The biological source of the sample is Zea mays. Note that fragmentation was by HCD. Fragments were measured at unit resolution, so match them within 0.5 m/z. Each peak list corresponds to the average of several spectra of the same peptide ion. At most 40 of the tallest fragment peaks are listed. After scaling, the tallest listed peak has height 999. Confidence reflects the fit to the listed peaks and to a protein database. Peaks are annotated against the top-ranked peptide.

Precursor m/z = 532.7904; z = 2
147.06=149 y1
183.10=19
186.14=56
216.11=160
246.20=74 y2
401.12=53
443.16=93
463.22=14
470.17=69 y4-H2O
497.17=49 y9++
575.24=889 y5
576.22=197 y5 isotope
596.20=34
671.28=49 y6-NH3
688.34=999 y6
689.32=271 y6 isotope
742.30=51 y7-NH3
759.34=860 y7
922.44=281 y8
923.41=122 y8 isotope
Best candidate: AAYALSQNVK
Posterior probability: 99%
PTMs: none
Molecular formula: C47H77N13O15
Explained intensity: 90%
Bond coverage: 7 of 9